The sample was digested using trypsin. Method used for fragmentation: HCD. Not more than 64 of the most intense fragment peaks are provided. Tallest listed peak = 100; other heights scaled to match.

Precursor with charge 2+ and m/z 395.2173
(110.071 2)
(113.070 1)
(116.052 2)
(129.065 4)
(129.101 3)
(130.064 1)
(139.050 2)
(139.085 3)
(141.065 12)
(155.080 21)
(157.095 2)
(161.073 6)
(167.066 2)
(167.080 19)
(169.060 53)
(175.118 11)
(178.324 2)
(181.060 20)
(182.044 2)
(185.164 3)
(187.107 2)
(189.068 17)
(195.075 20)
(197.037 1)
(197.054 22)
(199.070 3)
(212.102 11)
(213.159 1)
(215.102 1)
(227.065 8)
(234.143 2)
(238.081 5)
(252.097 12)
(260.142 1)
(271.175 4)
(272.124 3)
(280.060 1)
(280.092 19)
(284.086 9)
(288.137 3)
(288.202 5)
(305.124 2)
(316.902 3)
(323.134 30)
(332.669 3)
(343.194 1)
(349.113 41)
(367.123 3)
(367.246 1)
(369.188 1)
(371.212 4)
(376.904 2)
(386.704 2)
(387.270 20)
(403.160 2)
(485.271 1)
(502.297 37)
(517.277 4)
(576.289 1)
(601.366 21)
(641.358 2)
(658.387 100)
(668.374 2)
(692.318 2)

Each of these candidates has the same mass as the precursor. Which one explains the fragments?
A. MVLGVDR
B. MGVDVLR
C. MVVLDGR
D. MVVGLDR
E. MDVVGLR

B (MGVDVLR). The counts of b and y ions that match are 2 for A, 9 for B, 2 for C, 2 for D and 3 for E.

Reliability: very high, 99%
Labelled peaks:
161.073  a2
175.118  y1
189.068  b2
260.142  a3
271.175  y2-NH3
272.124  internal GVD
288.137  b3
288.202  y2
386.704  precursor-NH3++
387.270  y3
403.160  b4
485.271  y4-NH3
502.297  y4
601.366  y5
641.358  y6-NH3
658.387  y6